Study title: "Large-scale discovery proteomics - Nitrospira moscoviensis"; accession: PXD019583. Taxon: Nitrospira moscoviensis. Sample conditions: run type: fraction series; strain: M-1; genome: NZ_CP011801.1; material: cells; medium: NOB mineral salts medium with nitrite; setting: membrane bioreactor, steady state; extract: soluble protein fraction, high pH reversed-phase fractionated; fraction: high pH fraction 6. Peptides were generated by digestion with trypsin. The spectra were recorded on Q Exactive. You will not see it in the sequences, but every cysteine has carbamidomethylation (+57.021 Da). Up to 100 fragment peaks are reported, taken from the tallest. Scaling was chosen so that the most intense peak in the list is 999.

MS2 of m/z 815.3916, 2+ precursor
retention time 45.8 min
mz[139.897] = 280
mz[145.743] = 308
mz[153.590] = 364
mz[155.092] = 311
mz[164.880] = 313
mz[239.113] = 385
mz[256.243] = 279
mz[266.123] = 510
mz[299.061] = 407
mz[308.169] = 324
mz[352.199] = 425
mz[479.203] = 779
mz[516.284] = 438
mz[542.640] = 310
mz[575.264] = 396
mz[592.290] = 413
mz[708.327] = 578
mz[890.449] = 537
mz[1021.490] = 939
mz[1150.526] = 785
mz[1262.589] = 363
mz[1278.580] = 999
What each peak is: 479.203 = y(4), 592.290 = y(5) +I, 890.449 = y(8) +ANL, 1021.490 = y(9) +M, 1150.526 = y(10) +E, 1278.580 = y(11) +Q, 708.327 = y(12)++ +H, 352.199 = b(3) +LTH, 575.264 = y(5)-NH3, 239.113 = int TH, 266.123 = int HQ
Sequence: LTHQEMANLIGCSR
Confidence: 99%
Other candidates: none found
PTMs: only the fixed ones
Elemental formula: C66H112N22O22S2
Monoisotopic mass: 1628.7763 Da
Explained intensity: 65%
Backbone bonds with an ion: 7 of 13
Order not shown by the fragments: L1-T2, A7-L9, G11-R14